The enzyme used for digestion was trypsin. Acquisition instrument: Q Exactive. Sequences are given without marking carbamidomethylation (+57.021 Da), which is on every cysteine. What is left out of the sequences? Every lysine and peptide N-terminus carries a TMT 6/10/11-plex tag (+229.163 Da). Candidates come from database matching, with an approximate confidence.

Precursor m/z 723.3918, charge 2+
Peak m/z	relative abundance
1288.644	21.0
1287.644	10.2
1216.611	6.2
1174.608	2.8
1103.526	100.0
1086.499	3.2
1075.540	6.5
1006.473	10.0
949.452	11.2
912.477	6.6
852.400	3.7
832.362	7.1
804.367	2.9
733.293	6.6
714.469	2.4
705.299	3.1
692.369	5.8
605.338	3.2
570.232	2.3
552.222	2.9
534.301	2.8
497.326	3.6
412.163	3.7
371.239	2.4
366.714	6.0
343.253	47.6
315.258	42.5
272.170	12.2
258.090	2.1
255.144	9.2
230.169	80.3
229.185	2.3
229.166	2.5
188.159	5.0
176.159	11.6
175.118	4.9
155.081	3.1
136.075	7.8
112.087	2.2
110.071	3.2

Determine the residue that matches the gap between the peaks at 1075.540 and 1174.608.
Subtraction gives 99.068, which matches the residue mass of valine (V) (99.068).

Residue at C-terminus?
Arginine [R].

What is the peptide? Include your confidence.
LPGPCSAYVPR [confident, 99%]

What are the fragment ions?
m/z 175.12: y1
m/z 272.17: y2
m/z 371.24: y3
m/z 534.30: y4
m/z 605.34: y5
m/z 692.37: y6
m/z 852.40: y7
m/z 949.45: y8
m/z 1006.47: y9
m/z 1103.53: y10
m/z 343.25: b1
m/z 497.33: b3
m/z 912.48: b7
m/z 1075.54: b8
m/z 1174.61: b9
m/z 255.14: y2-NH3
m/z 1086.50: y10-NH3
m/z 315.26: a1
m/z 155.08: int. PG
m/z 258.09: int. PC
m/z 412.16: int. PGPC
m/z 570.23: int. PGPCSA
m/z 112.09: imm. R-NH3
m/z 136.08: imm. Y
m/z 230.17: intact tag

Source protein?
BPTI/Kunitz inhibitor domain-containing protein (NEMVEDRAFT_v1g39945, A7RL41), residues 7 to 17.

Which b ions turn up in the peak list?
b1, b3, b7, b8 and b9.

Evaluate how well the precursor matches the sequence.
The theoretical m/z is 723.3923, which gives an error of -0.6 ppm.